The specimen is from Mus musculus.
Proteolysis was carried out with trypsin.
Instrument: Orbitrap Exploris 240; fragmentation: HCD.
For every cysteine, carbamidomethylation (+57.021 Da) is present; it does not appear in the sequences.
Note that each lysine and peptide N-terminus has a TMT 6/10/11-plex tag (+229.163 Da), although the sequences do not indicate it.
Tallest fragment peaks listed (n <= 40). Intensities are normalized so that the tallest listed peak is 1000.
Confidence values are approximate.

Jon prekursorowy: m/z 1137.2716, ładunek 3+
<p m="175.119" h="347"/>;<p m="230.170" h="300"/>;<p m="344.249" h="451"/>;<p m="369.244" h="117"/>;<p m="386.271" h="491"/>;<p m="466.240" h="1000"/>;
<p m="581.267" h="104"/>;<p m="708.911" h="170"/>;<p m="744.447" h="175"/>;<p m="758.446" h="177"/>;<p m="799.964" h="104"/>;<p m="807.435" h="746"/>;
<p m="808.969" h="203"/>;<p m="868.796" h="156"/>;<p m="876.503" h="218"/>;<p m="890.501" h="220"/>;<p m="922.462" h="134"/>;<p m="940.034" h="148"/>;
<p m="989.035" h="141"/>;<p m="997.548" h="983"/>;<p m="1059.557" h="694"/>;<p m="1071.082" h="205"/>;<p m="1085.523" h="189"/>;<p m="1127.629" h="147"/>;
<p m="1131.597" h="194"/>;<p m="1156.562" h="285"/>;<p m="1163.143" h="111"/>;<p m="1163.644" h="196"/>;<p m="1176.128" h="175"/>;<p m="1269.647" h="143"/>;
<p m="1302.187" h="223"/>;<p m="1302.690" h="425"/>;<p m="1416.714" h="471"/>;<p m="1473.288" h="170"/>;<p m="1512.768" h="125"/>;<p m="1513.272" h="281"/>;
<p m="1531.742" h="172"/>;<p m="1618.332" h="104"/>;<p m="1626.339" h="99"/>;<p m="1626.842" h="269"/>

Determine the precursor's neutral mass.
3408.793 Da, obtained as 3 × (m/z − 1.00728).

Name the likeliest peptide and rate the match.
RPWFAGDKVTYVDFLAYDILDQYR
Estimated confidence: 0.99

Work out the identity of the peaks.
| m/z | ion |
|---|---|
| 175.12 | y1 |
| 466.24 | y3 |
| 581.27 | y4 |
| 807.44 | y6 |
| 922.46 | y7 |
| 1085.52 | y8 |
| 1156.56 | y9 |
| 1269.65 | y10 |
| 1416.71 | y11 |
| 1531.74 | y12 |
| 1176.13 | y17 2+ |
| 1512.77 | y23 2+ |
| 386.27 | b1 |
| 1059.56 | b7 |
| 708.91 | b8 2+ |
| 758.45 | b9 2+ |
| 808.97 | b10 2+ |
| 890.50 | b11 2+ |
| 940.03 | b12 2+ |
| 997.55 | b13 2+ |
| 1071.08 | b14 2+ |
| 1127.63 | b15 2+ |
| 1163.14 | b16 2+ |
| 1302.19 | b18 2+ |
| 1618.33 | b23 2+ |
| 799.96 | b10-H2O 2+ |
| 989.04 | b13-NH3 2+ |
| 1131.60 | p-NH3 3+ |
| 230.17 | intact tag |
| 1163.64 | b16 2+ isotope |
| 1302.69 | b18 2+ isotope |
| 1513.27 | y23 2+ isotope |

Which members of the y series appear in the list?
y1, y3, y4, y6, y7, y8, y9, y10, y11, y12, y17 and y23.